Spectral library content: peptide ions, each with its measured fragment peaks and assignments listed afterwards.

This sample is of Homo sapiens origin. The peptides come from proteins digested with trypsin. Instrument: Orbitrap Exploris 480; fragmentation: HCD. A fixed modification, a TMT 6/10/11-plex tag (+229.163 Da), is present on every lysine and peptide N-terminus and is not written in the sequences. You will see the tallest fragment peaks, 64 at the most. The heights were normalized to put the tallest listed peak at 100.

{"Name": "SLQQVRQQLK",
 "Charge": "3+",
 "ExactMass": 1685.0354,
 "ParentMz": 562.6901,
 "mz": [110.072, 136.076, 154.108, 156.115, 173.151, 175.120, 176.161, 186.154, 188.161, 230.171, 247.198, 248.182, 273.214, 279.677, 289.209, 304.195, 317.204, 359.214, 376.278, 413.249, 427.247, 430.288, 471.293, 489.362, 500.829, 503.268, 521.325, 537.256, 556.686, 557.011, 558.348, 564.859, 585.354, 599.354, 600.314, 600.396, 617.422, 628.890, 641.897, 655.893, 658.413, 664.900, 685.433, 686.407, 698.053, 698.378, 718.164, 719.147, 728.455, 728.947, 745.482, 746.160, 755.957, 756.452, 764.466, 764.916, 764.965, 785.477, 790.153, 867.529, 884.556, 924.554, 1371.798, 1373.807],
 "intensity": [7, 5, 3, 3, 6, 4, 4, 6, 6, 75, 3, 38, 6, 5, 3, 5, 61, 6, 29, 8, 5, 12, 10, 15, 4, 5, 3, 4, 3, 5, 20, 5, 5, 6, 4, 3, 10, 5, 4, 4, 4, 11, 8, 19, 4, 8, 5, 3, 7, 23, 13, 13, 8, 10, 36, 4, 100, 7, 3, 3, 7, 4, 13, 11],
 "assignment": ["", "", "", "", "", "", "", "", "", "cleaved tag", "", "", "", "", "a_1", "", "b_1", "", "y_1", "", "", "b_2", "b_6++", "y_2", "y_6++", "", "", "", "parent-H2O+++", "parent-NH3+++", "b_3", "y_7++", "", "b_8++", "", "y_3-NH3", "y_3", "y_8++", "", "b_9++", "a_4", "", "y_9++", "b_4", "", "", "", "", "y_4-NH3", "", "y_4", "", "", "", "", "", "", "b_5", "", "", "y_5-NH3", "b_6-NH3", "", ""]}
Certainty: high

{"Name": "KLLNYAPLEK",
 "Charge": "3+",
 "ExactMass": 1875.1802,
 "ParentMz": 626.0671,
 "mz": [110.071, 120.080, 136.075, 173.149, 183.148, 211.143, 227.272, 230.169, 248.179, 280.219, 294.216, 336.760, 350.758, 358.229, 376.274, 393.302, 407.300, 450.323, 464.321, 487.305, 505.316, 531.854, 532.356, 545.356, 545.852, 546.353, 558.325, 559.362, 560.336, 567.372, 567.874, 576.320, 581.370, 581.871, 587.425, 589.300, 618.399, 620.723, 686.939, 700.508, 715.451, 751.461, 786.488, 801.378, 813.592, 824.513, 860.031, 860.532, 927.636, 928.637, 948.444, 949.549, 1004.609, 1005.611, 1062.703, 1063.596, 1063.706, 1064.596, 1090.696, 1091.700, 1134.741, 1161.734, 1162.735, 1562.923],
 "intensity": [4, 14, 13, 4, 14, 7, 5, 46, 8, 9, 13, 15, 23, 14, 32, 13, 23, 14, 93, 4, 39, 52, 66, 3, 56, 67, 5, 4, 3, 15, 17, 4, 39, 55, 9, 9, 26, 12, 5, 7, 100, 4, 17, 15, 5, 6, 10, 34, 13, 16, 4, 6, 4, 4, 3, 4, 5, 8, 10, 14, 3, 8, 17, 3],
 "assignment": ["", "", "imm(Y)", "", "internal PL-CO", "internal PL", "", "cleaved tag", "", "", "b_1++", "", "b_2++", "y_4++", "y_1", "", "b_3++", "", "b_4++", "y_2-H2O", "y_2", "", "", "", "b_5++", "b_5++ M+1", "", "", "", "", "", "", "b_6++", "b_6++ M+1", "b_1", "", "y_3", "", "", "b_2", "y_4", "", "y_5", "", "b_3", "", "", "", "b_4", "", "", "y_6", "", "", "a_5", "y_7", "", "", "b_5", "", "", "b_6", "", ""]}
Certainty: high

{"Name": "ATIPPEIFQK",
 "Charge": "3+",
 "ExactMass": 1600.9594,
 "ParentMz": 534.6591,
 "mz": [110.071, 112.075, 112.111, 113.868, 115.086, 120.080, 124.999, 136.075, 138.090, 164.106, 165.101, 175.155, 180.402, 188.158, 195.111, 227.101, 227.273, 230.168, 233.163, 244.156, 247.195, 248.179, 252.668, 270.162, 273.210, 276.132, 294.181, 301.205, 306.697, 316.527, 317.200, 317.689, 324.153, 325.690, 352.887, 358.226, 376.273, 377.869, 401.248, 402.252, 409.242, 429.262, 437.236, 438.748, 440.153, 471.309, 486.317, 487.308, 487.336, 497.324, 503.263, 504.330, 515.302, 515.335, 519.953, 537.250, 649.364, 651.398, 764.480, 810.487, 838.480, 990.573, 1191.659, 1501.033],
 "intensity": [5, 9, 3, 3, 3, 47, 3, 7, 4, 4, 6, 3, 3, 3, 9, 7, 11, 47, 5, 4, 3, 26, 3, 3, 3, 4, 3, 8, 10, 4, 8, 4, 13, 3, 4, 6, 47, 4, 9, 37, 3, 3, 4, 3, 3, 7, 4, 16, 15, 6, 5, 41, 5, 100, 3, 4, 3, 37, 7, 5, 29, 6, 6, 3],
 "assignment": ["", "", "", "", "", "imm(F)", "", "", "", "", "", "", "", "", "internal PP", "internal PE", "", "cleaved tag", "", "y_2-NH3++", "", "", "y_2++", "", "a_1", "internal FQ", "", "b_1", "", "", "", "y_3-NH3++", "internal PPE", "", "", "", "y_1", "", "", "b_2", "internal TIPP", "", "internal IPPE", "y_5-NH3++", "", "", "y_2-H2O", "y_2-NH3", "a_3", "b_3-H2O", "", "y_2", "", "b_3", "", "", "", "y_3", "y_4", "a_6", "b_6", "y_6", "", ""]}
Certainty: high

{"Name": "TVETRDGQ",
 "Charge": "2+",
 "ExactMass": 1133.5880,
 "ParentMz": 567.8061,
 "mz": [110.072, 112.088, 115.088, 147.078, 170.046, 173.151, 175.121, 186.155, 187.073, 188.161, 204.100, 227.276, 230.172, 241.132, 248.183, 255.111, 301.117, 303.226, 304.197, 317.205, 331.221, 359.216, 380.217, 392.226, 402.295, 408.746, 417.751, 430.267, 430.290, 448.219, 458.203, 466.260, 480.774, 481.764, 494.771, 503.270, 503.777, 508.226, 508.560, 531.338, 540.900, 545.295, 558.802, 559.253, 559.293, 559.334, 576.279, 659.398, 660.383, 677.407, 705.323, 777.388, 799.458, 804.392, 851.428, 905.440, 914.489, 932.450, 959.455, 962.463, 971.504, 976.477, 977.477, 979.487],
 "intensity": [7, 6, 8, 21, 5, 10, 6, 7, 11, 6, 9, 6, 48, 8, 39, 5, 5, 6, 5, 5, 21, 7, 5, 6, 7, 11, 15, 11, 22, 6, 5, 31, 6, 4, 21, 8, 100, 5, 5, 7, 5, 28, 13, 5, 33, 56, 49, 4, 15, 9, 8, 4, 15, 18, 7, 16, 16, 4, 9, 14, 10, 17, 51, 45],
 "assignment": ["", "imm(R-NH3)", "", "y_1", "", "", "", "", "y_2-NH3", "", "y_2", "", "cleaved tag", "", "", "", "y_3-H2O", "a_1", "", "", "b_1", "", "", "", "a_2", "b_5++", "", "", "b_2", "", "y_4-NH3", "b_6++", "", "", "b_7++", "", "", "", "", "a_3", "", "", "parent-H2O++", "y_5-NH3", "parent-NH3++", "b_3", "y_5", "", "b_4", "", "y_6", "", "b_5-NH3", "y_7", "", "", "b_6-NH3", "", "", "", "b_7-NH3", "", "", ""]}
Certainty: high

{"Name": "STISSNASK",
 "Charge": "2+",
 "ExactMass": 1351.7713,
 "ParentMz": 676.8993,
 "mz": [155.127, 173.151, 176.161, 186.155, 188.161, 227.278, 230.172, 289.210, 313.247, 317.205, 330.273, 374.227, 376.279, 390.259, 400.243, 418.254, 459.317, 463.312, 487.311, 503.344, 513.329, 531.339, 534.350, 618.372, 631.367, 648.394, 652.889, 654.886, 658.889, 661.895, 665.331, 667.894, 668.340, 668.386, 687.393, 705.404, 722.432, 735.427, 791.453, 801.435, 804.448, 819.448, 822.460, 862.494, 890.486, 935.544, 949.524, 977.518, 995.530, 1018.582, 1036.594, 1105.614, 1123.625, 1151.627, 1161.645, 1162.639, 1176.656, 1177.647, 1179.661, 1180.653, 1194.663, 1195.662, 1197.673, 1198.671],
 "intensity": [3, 12, 5, 6, 6, 3, 100, 13, 3, 30, 2, 6, 26, 14, 5, 48, 3, 32, 6, 20, 6, 32, 17, 21, 4, 20, 3, 14, 8, 7, 2, 28, 3, 25, 4, 14, 3, 30, 7, 5, 4, 25, 67, 6, 24, 22, 5, 13, 13, 3, 26, 2, 33, 2, 2, 3, 3, 9, 7, 12, 27, 85, 68, 70],
 "assignment": ["", "", "", "", "", "", "cleaved tag", "a_1", "", "b_1", "", "", "y_1", "a_2", "b_2-H2O", "b_2", "", "y_2", "", "a_3", "b_3-H2O", "b_3", "y_3", "b_4", "y_4-NH3", "y_4", "", "", "", "", "", "parent-H2O++", "", "parent-NH3++", "b_5-H2O", "b_5", "", "y_5", "a_6", "b_6-H2O", "y_6-H2O", "b_6", "y_6", "a_7", "b_7", "y_7", "a_8", "b_8", "", "y_8-H2O", "y_8", "", "", "", "", "", "", "", "", "", "", "", "", ""]}
Certainty: high